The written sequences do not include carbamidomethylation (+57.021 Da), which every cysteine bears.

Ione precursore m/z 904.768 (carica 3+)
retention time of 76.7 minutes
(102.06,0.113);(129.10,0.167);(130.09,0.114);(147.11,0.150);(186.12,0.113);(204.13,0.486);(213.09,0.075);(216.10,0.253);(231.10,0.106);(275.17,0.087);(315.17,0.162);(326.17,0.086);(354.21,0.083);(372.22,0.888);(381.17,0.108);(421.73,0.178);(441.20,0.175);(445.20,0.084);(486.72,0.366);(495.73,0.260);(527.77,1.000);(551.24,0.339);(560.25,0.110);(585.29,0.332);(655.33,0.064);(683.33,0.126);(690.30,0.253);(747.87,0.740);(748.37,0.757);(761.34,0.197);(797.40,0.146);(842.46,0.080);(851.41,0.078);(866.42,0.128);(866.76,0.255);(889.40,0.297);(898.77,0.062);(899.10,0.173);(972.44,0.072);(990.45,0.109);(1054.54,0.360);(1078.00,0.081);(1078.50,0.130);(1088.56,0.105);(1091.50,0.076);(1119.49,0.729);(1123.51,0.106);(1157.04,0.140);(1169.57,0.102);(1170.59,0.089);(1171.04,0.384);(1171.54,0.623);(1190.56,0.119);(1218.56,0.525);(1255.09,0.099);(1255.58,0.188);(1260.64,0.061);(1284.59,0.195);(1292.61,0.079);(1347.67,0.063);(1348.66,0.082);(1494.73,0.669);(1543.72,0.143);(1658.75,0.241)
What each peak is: 102.06 imm. E | 129.10 y1-H2O | 130.09 y1-NH3 | 147.11 y1 | 186.12 y2-H2O | 204.13 y2 | 213.09 DP internal | 231.10 TE internal | 275.17 y3 | 326.17 EVP internal | 354.21 y4-H2O | 372.22 y4 | 381.17 b7++ | 421.73 y8++ | 441.20 PLDD internal | 445.20 b8++ | 486.72 b9-H2O++ | 495.73 b9++ | 527.77 y10++ | 551.24 b10-H2O++ | 560.25 b10++ | 585.29 y11++ | 683.33 PDRAGW internal | 690.30 b6 | 747.87 y14++ | 748.37 y14++ iso1 | 761.34 b7 | 797.40 y15++ | 842.46 y8 | 866.42 y24+++ | 866.76 y24+++ iso1 | 889.40 b8 | 898.77 precursor-H2O+++ | 899.10 precursor-NH3+++ | 972.44 b9-H2O | 990.45 b9 | 1054.54 y10 | 1078.00 b20++ | 1078.50 b20++ iso1 | 1091.50 a10 | 1119.49 b10 | 1169.57 y11 | 1171.04 b21++ | 1171.54 b21++ iso1 | 1190.56 a11 | 1218.56 b11 | 1255.09 b23++ | 1255.58 b23++ iso1 | 1284.59 y12 | 1494.73 y14 | 1543.72 b14 | 1658.75 b15
Call: DRTTSEAQTEVPLDDPDRAGWPAGK 99%
Modifications: none | Chemical formula: C114H178N34O43 | Intensity explained: 91% | Protein match: ATP-binding cassette sub-family C member 6 (ABCC6, O95255) | Protein positions: 898-922 | Precursor neutral mass: 2711.282 Da

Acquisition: The sample was obtained from Homo sapiens. The sample: method: Q Exactive, LC-MS/MS. Cleaved with trypsin. The method of fragmentation was HCD.